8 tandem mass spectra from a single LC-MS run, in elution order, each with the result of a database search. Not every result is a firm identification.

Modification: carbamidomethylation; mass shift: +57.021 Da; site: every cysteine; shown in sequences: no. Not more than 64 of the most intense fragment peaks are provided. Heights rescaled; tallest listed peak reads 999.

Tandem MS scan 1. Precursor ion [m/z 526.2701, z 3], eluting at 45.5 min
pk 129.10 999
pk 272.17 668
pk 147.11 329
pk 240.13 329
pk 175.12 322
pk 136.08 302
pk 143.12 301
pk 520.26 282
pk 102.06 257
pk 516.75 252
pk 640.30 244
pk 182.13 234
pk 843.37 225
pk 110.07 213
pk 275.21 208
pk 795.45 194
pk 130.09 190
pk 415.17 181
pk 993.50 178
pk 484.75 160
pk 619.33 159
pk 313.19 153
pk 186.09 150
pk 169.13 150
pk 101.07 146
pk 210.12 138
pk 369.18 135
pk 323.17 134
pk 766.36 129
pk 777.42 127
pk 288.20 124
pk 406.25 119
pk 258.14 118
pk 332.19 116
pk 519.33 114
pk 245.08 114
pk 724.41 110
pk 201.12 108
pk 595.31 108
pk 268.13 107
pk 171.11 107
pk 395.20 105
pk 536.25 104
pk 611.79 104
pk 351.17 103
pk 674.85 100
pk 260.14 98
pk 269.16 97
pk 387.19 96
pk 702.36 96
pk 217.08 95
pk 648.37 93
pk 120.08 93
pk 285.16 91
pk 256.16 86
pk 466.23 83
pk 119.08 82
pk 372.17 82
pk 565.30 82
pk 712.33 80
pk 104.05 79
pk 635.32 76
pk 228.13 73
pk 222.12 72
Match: EKEPVSEEELMKK picked at isotope +1 [99%]
Monoisotopic mass: 1574.7862 Da; Share of listed intensity explained: 36%
Marked peaks: a1 = 102.06, M immonium = 104.05, y1-H2O = 129.10, y1-NH3 = 130.09, y1 = 147.11, b2-H2O = 240.13, b2 = 258.14, y2 = 275.21, b3-H2O = 369.18, b3 = 387.19, y3 = 406.25, b4-H2O = 466.23, y4 = 519.33, p-NH3(3+) = 520.26, b5-H2O = 565.30, y10(2+) = 595.31, y5 = 648.37, y6 = 777.42, y8 = 993.50

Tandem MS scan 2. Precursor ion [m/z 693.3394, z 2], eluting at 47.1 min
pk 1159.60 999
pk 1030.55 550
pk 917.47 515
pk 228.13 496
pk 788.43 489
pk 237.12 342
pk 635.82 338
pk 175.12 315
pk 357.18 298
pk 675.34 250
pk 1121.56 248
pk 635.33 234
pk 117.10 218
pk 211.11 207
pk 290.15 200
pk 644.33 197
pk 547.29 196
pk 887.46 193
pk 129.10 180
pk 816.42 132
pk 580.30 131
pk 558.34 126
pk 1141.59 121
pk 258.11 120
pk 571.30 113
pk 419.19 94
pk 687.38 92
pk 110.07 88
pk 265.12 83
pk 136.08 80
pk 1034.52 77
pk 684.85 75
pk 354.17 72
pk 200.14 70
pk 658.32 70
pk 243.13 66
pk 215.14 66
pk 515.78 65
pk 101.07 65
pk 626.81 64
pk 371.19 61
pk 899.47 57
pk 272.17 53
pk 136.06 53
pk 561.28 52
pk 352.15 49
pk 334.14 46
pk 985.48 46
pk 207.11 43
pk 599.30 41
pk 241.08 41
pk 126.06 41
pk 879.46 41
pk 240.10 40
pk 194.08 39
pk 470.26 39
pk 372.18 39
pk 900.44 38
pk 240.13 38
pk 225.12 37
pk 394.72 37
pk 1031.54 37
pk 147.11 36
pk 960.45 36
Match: TYSFAEEGSK(+14.02)PR [85%]
Monoisotopic mass: 1384.6623 Da; Share of listed intensity explained: 20%
Marked peaks: Y immonium = 136.08, y1 = 175.12, a2 = 237.12, b2 = 265.12, y2 = 272.17, b3-H2O = 334.14, b3 = 352.15, y5 = 558.34, y10(2+) = 561.28, y6 = 687.38, y7 = 816.42, y8 = 887.46, y9 = 1034.52, y10 = 1121.56

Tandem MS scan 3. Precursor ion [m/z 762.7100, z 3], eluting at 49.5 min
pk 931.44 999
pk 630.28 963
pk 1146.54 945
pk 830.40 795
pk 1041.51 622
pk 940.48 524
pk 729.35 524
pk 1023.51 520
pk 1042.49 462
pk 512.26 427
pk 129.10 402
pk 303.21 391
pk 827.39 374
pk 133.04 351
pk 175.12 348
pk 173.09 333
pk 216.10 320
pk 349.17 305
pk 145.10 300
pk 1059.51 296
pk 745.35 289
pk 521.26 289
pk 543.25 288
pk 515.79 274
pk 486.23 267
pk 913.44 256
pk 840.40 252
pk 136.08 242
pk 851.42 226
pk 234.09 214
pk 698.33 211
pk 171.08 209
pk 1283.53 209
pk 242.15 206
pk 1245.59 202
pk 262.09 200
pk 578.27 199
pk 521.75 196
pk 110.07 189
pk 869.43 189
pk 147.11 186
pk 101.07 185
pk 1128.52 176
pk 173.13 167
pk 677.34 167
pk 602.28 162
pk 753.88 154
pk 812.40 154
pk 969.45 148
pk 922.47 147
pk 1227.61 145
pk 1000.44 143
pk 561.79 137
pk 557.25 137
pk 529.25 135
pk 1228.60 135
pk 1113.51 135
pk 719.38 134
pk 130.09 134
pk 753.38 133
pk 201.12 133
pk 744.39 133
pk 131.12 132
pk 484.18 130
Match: unknown

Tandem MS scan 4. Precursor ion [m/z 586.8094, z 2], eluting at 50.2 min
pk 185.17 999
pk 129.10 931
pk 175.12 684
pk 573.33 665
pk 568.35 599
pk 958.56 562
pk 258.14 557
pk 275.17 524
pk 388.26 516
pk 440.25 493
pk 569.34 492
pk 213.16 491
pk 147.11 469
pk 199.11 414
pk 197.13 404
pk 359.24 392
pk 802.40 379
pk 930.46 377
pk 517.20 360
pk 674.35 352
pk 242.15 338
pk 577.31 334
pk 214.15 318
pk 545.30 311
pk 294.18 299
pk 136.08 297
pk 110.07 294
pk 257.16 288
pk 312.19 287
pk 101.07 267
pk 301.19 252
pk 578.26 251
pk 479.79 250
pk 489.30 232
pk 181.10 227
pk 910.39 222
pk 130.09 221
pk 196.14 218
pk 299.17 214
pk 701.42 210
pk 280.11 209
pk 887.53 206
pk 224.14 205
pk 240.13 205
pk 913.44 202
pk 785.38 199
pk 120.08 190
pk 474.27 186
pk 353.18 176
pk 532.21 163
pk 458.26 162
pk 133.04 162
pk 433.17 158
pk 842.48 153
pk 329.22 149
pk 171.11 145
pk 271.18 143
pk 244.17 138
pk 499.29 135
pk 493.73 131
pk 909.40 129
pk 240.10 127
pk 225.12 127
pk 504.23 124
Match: QLQQEADLAR picked at isotope +1 [99%]
Monoisotopic mass: 1170.5993 Da; Share of listed intensity explained: 23%
Marked peaks: a1 = 101.07, y1 = 175.12, a2 = 214.15, b2-H2O = 224.14, b2-NH3 = 225.12, b2 = 242.15, b3-NH3 = 353.18, y3 = 359.24, y4 = 474.27, y5 = 545.30, y6 = 674.35, y7-NH3 = 785.38, y7 = 802.40, y8-NH3 = 913.44, y8 = 930.46

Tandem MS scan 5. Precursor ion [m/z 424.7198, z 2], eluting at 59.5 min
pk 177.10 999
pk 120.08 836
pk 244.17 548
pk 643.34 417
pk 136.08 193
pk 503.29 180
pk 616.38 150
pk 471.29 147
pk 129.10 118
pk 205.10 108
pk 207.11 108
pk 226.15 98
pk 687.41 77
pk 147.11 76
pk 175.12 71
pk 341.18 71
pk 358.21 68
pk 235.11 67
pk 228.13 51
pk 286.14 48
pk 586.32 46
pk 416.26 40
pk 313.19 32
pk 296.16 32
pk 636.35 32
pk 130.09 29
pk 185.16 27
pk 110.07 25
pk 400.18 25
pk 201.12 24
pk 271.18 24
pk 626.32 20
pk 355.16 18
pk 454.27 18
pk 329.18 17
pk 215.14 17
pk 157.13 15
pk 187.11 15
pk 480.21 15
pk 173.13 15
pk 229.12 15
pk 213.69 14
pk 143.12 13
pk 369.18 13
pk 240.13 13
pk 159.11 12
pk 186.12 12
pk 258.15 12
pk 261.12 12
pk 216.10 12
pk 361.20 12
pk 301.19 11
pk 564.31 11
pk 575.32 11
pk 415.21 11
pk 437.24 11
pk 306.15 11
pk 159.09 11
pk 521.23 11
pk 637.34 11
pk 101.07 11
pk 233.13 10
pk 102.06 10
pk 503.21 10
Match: GFGDLNPK picked at isotope +1 [99%]
Monoisotopic mass: 846.4236 Da; Share of listed intensity explained: 73%
Marked peaks: F immonium = 120.08, y1-H2O = 129.10, y1-NH3 = 130.09, y1 = 147.11, a2 = 177.10, int(DL-CO) = 201.12, b2 = 205.10, y2-H2O = 226.15, int(LN) = 228.13, int(DL) = 229.12, y2 = 244.17, int(GDL) = 286.14, y3-NH3 = 341.18, y3 = 358.21, int(GDLN) = 400.18, p-H2O(2+) = 415.21, y4-NH3 = 454.27, y4 = 471.29, y5 = 586.32, y6-NH3 = 626.32, y6 = 643.34

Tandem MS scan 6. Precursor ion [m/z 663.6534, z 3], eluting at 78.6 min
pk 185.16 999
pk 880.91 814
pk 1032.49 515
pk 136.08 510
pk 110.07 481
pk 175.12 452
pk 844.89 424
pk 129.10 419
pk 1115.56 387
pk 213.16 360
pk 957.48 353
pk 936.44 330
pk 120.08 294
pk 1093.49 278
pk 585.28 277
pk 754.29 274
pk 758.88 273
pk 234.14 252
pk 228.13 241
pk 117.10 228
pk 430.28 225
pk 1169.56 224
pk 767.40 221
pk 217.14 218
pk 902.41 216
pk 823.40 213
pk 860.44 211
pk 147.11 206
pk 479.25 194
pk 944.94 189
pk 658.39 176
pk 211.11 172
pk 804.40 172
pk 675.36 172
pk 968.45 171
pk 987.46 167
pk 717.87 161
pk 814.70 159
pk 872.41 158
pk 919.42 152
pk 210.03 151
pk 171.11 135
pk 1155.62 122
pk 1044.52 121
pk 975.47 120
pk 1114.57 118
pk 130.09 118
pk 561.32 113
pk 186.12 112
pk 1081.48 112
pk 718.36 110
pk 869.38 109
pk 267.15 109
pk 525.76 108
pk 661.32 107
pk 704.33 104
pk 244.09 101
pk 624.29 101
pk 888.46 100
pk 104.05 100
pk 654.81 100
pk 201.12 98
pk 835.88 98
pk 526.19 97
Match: VQDELRQEADENMAALR picked at isotope +1 [99%]
Monoisotopic mass: 1986.9429 Da; Share of listed intensity explained: 26%
Marked peaks: M immonium = 104.05, y1 = 175.12, b2-NH3 = 211.11, b2 = 228.13, y4 = 430.28, y5 = 561.32, y6 = 675.36, y13(2+) = 758.88, y7 = 804.40, y14(2+) = 823.40, y15-NH3(2+) = 872.41, y15(2+) = 880.91, y8 = 919.42, y16-NH3(2+) = 936.44, y16(2+) = 944.94

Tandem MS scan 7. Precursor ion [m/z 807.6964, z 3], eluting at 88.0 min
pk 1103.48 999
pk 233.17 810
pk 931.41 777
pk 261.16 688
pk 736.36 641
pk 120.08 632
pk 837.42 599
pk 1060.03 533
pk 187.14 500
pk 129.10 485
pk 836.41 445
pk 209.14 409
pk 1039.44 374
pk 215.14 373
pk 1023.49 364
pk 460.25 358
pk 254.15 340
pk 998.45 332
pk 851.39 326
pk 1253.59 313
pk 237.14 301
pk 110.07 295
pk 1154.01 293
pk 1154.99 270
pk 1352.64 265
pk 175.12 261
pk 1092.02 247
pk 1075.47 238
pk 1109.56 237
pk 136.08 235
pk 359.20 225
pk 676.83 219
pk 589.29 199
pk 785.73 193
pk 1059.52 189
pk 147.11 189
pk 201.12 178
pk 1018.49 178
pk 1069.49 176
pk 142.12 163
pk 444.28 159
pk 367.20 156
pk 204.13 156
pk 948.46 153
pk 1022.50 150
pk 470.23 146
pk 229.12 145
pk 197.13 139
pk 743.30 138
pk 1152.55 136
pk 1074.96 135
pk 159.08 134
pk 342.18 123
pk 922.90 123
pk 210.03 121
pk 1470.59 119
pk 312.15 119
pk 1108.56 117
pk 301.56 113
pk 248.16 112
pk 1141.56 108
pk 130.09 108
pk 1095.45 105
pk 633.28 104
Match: LTGASEPSRCEYAFDFETPSR picked at isotope +1 [99%]
Monoisotopic mass: 2419.0750 Da; Share of listed intensity explained: 44%
Marked peaks: F immonium = 120.08, Y immonium = 136.08, int(TG) = 159.08, y1 = 175.12, a2 = 187.14, b2-H2O = 197.13, b2 = 215.14, b3-H2O = 254.15, y3-NH3 = 342.18, y3 = 359.20, y4 = 460.25, y5 = 589.29, y6 = 736.36, y7 = 851.39, y15-NH3(2+) = 922.90, y15(2+) = 931.41, y8 = 998.45, y17(2+) = 1039.44, y9 = 1069.49, y18(2+) = 1074.96, y18(2+) M+1 = 1075.47, y19(2+) = 1103.48, y20(2+) = 1154.01

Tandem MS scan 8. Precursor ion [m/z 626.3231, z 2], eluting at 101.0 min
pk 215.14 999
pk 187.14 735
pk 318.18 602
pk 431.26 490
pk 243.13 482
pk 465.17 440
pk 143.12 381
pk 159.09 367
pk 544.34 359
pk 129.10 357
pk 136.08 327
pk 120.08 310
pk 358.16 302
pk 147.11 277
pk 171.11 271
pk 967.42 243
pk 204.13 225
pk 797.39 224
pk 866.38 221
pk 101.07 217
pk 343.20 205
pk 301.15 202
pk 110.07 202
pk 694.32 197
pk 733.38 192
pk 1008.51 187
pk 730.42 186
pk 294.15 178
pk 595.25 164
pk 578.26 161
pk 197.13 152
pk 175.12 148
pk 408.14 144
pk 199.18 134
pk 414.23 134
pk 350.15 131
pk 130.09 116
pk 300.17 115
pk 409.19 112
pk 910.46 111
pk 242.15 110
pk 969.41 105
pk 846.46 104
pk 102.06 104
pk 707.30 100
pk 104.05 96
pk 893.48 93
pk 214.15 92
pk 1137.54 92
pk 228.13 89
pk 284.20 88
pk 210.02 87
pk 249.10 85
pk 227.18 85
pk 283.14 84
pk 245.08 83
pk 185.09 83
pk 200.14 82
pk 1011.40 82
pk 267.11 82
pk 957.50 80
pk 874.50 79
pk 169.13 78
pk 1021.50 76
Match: IEDYWIINGK picked at isotope +1 [99%]
Monoisotopic mass: 1249.6343 Da; Share of listed intensity explained: 57%
Marked peaks: E immonium = 102.06, y1-H2O = 129.10, y1-NH3 = 130.09, Y immonium = 136.08, y1 = 147.11, W immonium = 159.09, int(II-CO) = 199.18, int(IN-CO) = 200.14, y2 = 204.13, a2 = 215.14, int(II) = 227.18, int(IN) = 228.13, b2 = 243.13, int(ED) = 245.08, y3-H2O = 300.17, y3-NH3 = 301.15, y3 = 318.18, int(YW) = 350.15, b3 = 358.16, int(EDY) = 408.14, y4-NH3 = 414.23, y4 = 431.26, int(DYW) = 465.17, y5 = 544.34, int(DYWI) = 578.26, b5 = 707.30, y6 = 730.42, y7 = 893.48, y8 = 1008.51, y9 = 1137.54

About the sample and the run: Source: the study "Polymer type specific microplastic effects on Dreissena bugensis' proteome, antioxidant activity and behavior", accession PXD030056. The sample was sourced from Dreissena rostriformis bugensis. Quagga mussels (Dreissena bugensis) were exposed for nine days to microplastic particles of polyamide, polyethylene terephthalate, polystyrene or polylactic acid, or to ground mussel shell as a natural particle control. Behaviour, antioxidant enzyme activity and the digestive gland proteome were compared between exposure groups. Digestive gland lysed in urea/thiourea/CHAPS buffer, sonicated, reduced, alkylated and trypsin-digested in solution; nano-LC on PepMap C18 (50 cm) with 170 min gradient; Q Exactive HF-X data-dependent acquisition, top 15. Digestion protease: trypsin. Instrument for these spectra: Q Exactive HF-X.